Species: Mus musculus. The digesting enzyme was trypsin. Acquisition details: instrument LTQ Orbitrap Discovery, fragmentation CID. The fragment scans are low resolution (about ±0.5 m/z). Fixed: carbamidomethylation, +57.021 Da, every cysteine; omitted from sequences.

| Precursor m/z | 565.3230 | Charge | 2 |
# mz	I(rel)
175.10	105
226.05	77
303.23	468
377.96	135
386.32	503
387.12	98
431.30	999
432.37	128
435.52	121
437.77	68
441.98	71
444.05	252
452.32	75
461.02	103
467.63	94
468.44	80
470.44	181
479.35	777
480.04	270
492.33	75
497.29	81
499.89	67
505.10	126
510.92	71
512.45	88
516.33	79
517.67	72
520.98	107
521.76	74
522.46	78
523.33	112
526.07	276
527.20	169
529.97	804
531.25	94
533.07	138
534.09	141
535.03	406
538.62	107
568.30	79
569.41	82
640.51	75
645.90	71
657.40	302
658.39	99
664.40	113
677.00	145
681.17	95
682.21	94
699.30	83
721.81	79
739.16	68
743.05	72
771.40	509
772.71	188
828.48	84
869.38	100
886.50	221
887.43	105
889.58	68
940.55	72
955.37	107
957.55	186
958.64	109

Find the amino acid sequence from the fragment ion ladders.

Precursor m/z = 565.3230, charge = 2+, neutral mass = 1128.631 Da.

The y ions, taken from the C-terminus, build up from water plus a proton (19.018):
y1 175.10: +156.08 = R
y2 303.23: +128.13 = K/Q
y3 431.30: +128.07 = K/Q
y5 657.40: +226.10 = a gap that could be E + P, or L/I + L/I
y6 771.40: +114.00 = N
y7 886.50: +115.10 = D
y8 957.55: +71.05 = A
Difference between MH+ and the last y ion: 172.09 = a gap that could be A + T, or D + G

b series read N-terminus first; origin at a proton (1.007):
b 699.30: +698.29 = an open gap
b 955.37: +256.07 = perhaps K/Q + K/Q
What is left from the last b ion to MH+ less water: 156.26 = R

Reading, N- to C-terminus: <gap 172.09>ADN<gap 226.10>(K/Q)(K/Q)R (unresolved stretches are given as masses).

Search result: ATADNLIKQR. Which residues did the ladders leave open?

172.09 Da is AT, whose residues add up to 172.085.
226.10 Da is LI, whose residues add up to 226.168.
The whole peptide comes to 1128.625 Da, against 1128.631 measured.

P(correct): 0.99
Fragment ions: y1 at 175.10, y2 at 303.23, y3 at 431.30, y5 at 657.40, y6 at 771.40, y6²⁺ at 386.32, y7 at 886.50, y7²⁺ at 444.05, y8 at 957.55, y8²⁺ at 479.35, y9²⁺ at 529.97, b7 at 699.30, b9 at 955.37, y5-NH3 at 640.51, y8-NH3 at 940.55, b3-H2O at 226.05, b6-H2O at 568.30, y3 M+1 at 432.37, y5 M+1 at 658.39, y7 M+1 at 887.43, y8 M+1 at 958.64